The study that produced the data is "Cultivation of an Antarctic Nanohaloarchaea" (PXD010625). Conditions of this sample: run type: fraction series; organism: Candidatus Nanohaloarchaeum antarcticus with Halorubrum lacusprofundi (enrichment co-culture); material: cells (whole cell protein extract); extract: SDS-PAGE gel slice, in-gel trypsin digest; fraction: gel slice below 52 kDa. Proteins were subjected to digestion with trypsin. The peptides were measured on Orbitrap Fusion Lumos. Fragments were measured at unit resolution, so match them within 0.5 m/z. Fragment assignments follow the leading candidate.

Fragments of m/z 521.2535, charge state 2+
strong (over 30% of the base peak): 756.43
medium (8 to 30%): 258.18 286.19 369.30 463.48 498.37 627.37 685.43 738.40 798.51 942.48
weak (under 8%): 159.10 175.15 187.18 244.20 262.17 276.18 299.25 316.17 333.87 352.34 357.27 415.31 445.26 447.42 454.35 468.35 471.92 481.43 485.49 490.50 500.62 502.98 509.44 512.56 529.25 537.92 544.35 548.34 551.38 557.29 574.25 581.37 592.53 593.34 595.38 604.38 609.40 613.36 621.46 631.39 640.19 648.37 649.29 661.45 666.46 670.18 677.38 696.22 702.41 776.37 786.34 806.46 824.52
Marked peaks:
y_1: 175.15
y_3: 369.30
y_4: 498.37
y_5: 627.37
y_6: 756.43
y_7: 942.48
y_7(2+): 471.92
b_2: 286.19
b_3: 415.31
b_4: 544.35
y_3-17: 352.34
y_5-18: 609.40
y_6-18: 738.40
a_2: 258.18
imm(W): 159.10
First choice: VWEEEPPR [0.99]
Modifications: none | Formula: C47H68N12O15 | Calculated monoisotopic mass: 1040.4927 Da | Mass error: -0.3 ppm | Bond coverage: 6 of 7 | Measured neutral mass: 1040.492 Da